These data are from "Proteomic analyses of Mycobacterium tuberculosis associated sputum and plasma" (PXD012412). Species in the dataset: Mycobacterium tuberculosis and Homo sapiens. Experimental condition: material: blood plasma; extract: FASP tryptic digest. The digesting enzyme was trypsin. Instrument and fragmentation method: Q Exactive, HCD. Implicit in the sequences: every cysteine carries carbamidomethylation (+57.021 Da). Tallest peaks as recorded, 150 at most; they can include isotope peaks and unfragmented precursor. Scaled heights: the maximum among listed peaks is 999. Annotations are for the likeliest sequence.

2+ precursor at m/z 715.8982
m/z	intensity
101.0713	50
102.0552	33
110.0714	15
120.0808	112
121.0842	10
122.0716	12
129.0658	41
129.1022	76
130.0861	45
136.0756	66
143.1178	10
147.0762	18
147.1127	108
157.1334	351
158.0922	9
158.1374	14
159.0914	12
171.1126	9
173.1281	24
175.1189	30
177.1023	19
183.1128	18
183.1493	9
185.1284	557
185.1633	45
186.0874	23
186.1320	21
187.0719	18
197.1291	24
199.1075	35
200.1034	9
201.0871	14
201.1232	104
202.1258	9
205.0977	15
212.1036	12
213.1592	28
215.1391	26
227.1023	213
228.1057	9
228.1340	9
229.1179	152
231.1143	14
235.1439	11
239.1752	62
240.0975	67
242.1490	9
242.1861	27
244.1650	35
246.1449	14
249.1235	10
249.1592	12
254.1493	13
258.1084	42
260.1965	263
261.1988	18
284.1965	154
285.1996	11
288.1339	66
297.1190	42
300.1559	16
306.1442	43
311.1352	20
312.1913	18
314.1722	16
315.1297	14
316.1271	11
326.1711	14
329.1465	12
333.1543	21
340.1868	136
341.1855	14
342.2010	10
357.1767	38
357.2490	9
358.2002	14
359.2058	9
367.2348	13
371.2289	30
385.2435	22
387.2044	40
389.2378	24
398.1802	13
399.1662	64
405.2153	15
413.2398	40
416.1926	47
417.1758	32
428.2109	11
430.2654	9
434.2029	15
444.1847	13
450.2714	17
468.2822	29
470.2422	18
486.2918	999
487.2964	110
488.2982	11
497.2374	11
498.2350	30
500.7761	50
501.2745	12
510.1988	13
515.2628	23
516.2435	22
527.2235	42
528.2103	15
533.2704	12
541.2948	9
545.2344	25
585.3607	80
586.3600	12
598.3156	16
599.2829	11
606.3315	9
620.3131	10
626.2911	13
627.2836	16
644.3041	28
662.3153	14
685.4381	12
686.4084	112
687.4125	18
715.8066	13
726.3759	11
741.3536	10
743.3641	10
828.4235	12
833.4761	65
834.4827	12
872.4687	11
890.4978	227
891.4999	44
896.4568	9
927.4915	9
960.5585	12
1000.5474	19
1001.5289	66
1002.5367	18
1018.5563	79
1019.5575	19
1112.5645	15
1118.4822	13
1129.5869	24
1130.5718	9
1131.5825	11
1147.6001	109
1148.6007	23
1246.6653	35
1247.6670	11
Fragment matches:
y1 +K 147.1127
y2 +I 260.1965
y3 +E 389.2378
y4 +P 486.2918
y5 +V 585.3607
y6 +T 686.4084
y7 +F 833.4761
y8 +G 890.4978
y9 +Q 1018.5563
y10 +E 1147.6001
y11 +V 1246.6653
b2 +AL 185.1284
b3 +V 284.1965
b4 +E 413.2398
b5 +Q 541.2948
b6 +G 598.3156
y1-H2O 129.1022
y1-NH3 130.0861
y2-H2O 242.1861
y3-H2O 371.2289
y4-H2O 468.2822
y9-H2O 1000.5474
y9-NH3 1001.5289
y9-H2O++ 500.7761
y10-H2O 1129.5869
y10-NH3 1130.5718
b8-H2O 828.4235
b9-H2O 927.4915
a2 157.1334
a4 385.2435
int. QG-CO 158.0922
int. TV-CO 173.1281
int. GF-CO 177.1023
int. TV-H2O 183.1128
int. LV-CO 185.1633
int. QG 186.0874
int. VP 197.1291
int. PE-CO 199.1075
int. TV 201.1232
int. GF 205.0977
int. LV 213.1592
int. PE 227.1023
int. VE 229.1179
int. FT-H2O 231.1143
int. EQ-H2O 240.0975
int. FT 249.1235
int. EQ 258.1084
int. GFT-H2O 288.1339
int. EQG-H2O 297.1190
int. GFT 306.1442
int. EQG 315.1297
int. VPE 326.1711
int. QGF 333.1543
int. PEI 340.1868
int. LVE 342.2010
int. VEQ 357.1767
int. GFTV 405.2153
int. QGFT 434.2029
imm. Q 101.0713
imm. E 102.0552
imm. F 120.0808
imm. F 13C 121.0842
a2 13C 158.1374
b2 13C 186.1320
int. TV 13C 202.1258
int. PE 13C 228.1057
y2 13C 261.1988
b3 13C 285.1996
y4 13C 487.2964
y4 13C2 488.2982
y9-H2O++ 13C 501.2745
y5 13C 586.3600
y6 13C 687.4125
y7 13C 834.4827
y8 13C 891.4999
y9-NH3 13C 1002.5367
y9 13C 1019.5575
y10-NH3 13C 1131.5825
y10 13C 1148.6007
y11 13C 1247.6670
Top candidate: ALVEQGFTVPEIK
Confidence: almost certain
Modifications: none
Monoisotopic mass: 1429.7817 Da
Precursor mass error: +0.1 ppm
Share of listed intensity explained: 81%
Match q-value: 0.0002
Taxon: Homo sapiens
Order not shown by the fragments: A1-L2